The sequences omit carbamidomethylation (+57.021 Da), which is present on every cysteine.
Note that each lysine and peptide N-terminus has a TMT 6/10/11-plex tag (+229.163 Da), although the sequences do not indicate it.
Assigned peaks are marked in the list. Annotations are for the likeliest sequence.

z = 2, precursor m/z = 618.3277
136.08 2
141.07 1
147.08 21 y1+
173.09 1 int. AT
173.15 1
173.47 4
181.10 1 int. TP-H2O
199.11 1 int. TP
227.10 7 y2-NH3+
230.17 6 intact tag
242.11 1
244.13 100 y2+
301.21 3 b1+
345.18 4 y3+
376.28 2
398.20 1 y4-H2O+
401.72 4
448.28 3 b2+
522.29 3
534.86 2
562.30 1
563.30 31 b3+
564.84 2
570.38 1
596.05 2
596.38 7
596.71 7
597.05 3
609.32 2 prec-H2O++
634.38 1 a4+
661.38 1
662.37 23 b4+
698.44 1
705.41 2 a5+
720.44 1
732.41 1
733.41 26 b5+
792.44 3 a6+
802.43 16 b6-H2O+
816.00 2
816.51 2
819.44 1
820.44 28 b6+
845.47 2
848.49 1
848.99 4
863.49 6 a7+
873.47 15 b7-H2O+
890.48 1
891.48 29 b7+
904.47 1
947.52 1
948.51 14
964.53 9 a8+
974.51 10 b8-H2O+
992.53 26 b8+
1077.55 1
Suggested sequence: AFDVASATPQ (prob. 99%)
Molecular formula: C52[13C]4H87N12[15N]O18 | Monoisotopic mass: 1234.6397 Da | Error: +1.0 ppm | Intensity explained: 83% | Bond coverage: 9 of 9 | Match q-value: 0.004 | Neutral mass: 1234.641 Da

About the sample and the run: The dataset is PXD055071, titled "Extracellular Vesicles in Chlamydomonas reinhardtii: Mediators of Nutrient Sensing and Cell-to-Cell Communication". This sample is of Chlamydomonas reinhardtii origin. Experimental condition: material: extracellular vesicles from culture medium. The enzyme used for digestion was trypsin. The measurements used Orbitrap Fusion as the mass spectrometer and HCD for fragmentation.